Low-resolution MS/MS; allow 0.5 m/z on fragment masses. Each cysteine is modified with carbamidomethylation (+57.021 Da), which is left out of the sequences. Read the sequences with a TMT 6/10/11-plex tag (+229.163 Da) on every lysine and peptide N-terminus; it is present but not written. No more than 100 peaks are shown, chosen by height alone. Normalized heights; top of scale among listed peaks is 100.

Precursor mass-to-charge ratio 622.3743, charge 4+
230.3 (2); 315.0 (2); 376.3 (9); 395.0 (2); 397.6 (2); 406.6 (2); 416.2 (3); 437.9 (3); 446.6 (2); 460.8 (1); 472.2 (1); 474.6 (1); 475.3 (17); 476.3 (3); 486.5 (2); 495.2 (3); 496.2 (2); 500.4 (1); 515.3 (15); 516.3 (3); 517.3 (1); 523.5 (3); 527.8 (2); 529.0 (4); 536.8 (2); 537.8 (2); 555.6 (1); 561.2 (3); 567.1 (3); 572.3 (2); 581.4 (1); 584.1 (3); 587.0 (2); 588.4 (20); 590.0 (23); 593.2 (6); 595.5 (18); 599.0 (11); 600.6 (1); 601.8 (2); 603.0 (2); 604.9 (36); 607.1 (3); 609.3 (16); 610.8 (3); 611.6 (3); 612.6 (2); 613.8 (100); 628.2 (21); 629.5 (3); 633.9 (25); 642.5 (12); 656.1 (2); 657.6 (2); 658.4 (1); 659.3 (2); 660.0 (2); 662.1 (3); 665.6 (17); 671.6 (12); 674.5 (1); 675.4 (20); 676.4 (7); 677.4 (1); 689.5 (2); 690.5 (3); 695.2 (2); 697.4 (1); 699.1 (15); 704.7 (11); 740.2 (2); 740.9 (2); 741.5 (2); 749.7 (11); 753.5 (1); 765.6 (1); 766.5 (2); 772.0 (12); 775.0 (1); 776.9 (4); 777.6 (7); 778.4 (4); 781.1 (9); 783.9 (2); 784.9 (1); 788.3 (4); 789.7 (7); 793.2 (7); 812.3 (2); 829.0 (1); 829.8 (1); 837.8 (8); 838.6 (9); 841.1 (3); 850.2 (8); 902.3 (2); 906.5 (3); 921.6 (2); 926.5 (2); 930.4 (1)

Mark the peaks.
y1 (376.3), y2 (475.3), y3 (588.4), y4 (675.4), y7²⁺ (642.5), y8²⁺ (699.1), y9²⁺ (749.7), y10²⁺ (793.2), y11²⁺ (850.2), b2 (416.2), b3 (515.3), b10²⁺ (781.1), b11²⁺ (837.8), b12²⁺ (906.5), b12³⁺ (604.9), b14³⁺ (671.6), b15³⁺ (704.7), b10-H2O²⁺ (772.0), y2+i (476.3), b3+i (516.3), y4+i (676.4)

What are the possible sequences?
SVVLCNSTIKNHSLVK
ID confidence: 99%

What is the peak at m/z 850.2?
m/z 850.2 is assigned as y11²⁺, that is, the last 11 residues (NSTIKNHSLVK), charge 2+.

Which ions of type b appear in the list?
b2, b3, b10, b11, b12, b14 and b15.

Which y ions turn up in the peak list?
y1, y2, y3, y4, y7, y8, y9, y10 and y11.